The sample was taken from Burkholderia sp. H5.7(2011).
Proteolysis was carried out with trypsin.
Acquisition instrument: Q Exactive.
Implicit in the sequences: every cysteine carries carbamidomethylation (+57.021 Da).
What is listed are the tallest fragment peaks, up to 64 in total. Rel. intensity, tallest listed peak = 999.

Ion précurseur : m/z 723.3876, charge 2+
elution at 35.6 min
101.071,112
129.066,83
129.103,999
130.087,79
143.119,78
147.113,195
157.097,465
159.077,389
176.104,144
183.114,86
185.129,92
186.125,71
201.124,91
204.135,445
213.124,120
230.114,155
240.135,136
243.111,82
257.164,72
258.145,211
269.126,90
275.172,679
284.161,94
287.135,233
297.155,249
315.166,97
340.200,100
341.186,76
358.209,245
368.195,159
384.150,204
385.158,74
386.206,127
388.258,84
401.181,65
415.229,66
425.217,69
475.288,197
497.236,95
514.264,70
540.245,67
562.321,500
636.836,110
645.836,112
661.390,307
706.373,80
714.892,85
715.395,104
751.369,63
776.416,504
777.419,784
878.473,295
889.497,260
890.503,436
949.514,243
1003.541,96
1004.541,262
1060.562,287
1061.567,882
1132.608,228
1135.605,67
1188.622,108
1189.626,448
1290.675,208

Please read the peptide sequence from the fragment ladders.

The 2+ precursor ion, m/z 723.3876, has neutral mass 1444.761 Da.

y ions, from the C-terminus, starting at water plus a proton (19.018):
y1 147.113: +128.095 = K
y2 204.135: +57.022 = G
y3 275.172: +71.037 = A
y4 388.258: +113.086 = L/I
y5 475.288: +87.030 = S
y6 562.321: +87.033 = S
y7 661.390: +99.069 = V
y8 776.416: +115.026 = D
y9 889.497: +113.081 = L/I
y10 1003.541: +114.044 = N
y11 1060.562: +57.021 = G
y(n) 1188.622: +128.060 = maybe Q, or A + G; order not shown
Mass difference, last y ion to MH+: 257.15 = maybe E + K, or R + T; order not shown

The b series is read from the N-terminus and starts from a proton (1.007):
b(n) 157.097: +156.090 = maybe R, or G + V; order not shown
b(n) 258.145: +101.048 = T
b(n) 315.166: +57.021 = G
b(n) 386.206: +71.040 = A

Sequence with mass gaps: (156.090 Da)TGAGNLDVSSLAGK. I and L are not distinguished.

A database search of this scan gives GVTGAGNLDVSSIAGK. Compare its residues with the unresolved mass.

- GV: calculated 156.090, observed 156.090
Total: 1444.752 Da calculated, 1444.761 Da from the precursor.

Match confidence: 99%
Fragment annotation: a2 (129.103); y3 (275.172); y8 (776.416); y6 (562.321); b2 (157.097); y2 (204.135); TG internal (159.077); y7 (661.390); y11 (1060.562); y9 (889.497); b4-H2O (297.155); a5 (358.209); TGAG internal (287.135); b3 (258.145); y5 (475.288); y1 (147.113); b5-H2O (368.195); TGA internal (230.114); b3-H2O (240.135); b5 (386.206); GA-CO internal (101.071); y13 (1188.622); b4 (315.166); y10 (1003.541); IA internal (185.129); VT internal (201.124); VT-H2O internal (183.114); y4 (388.258); GA internal (129.066); AGN internal (243.111); y1-NH3 (130.087); y3-H2O (257.164); y2-H2O (186.125); b6-H2O (425.217); b7-NH3 (540.245)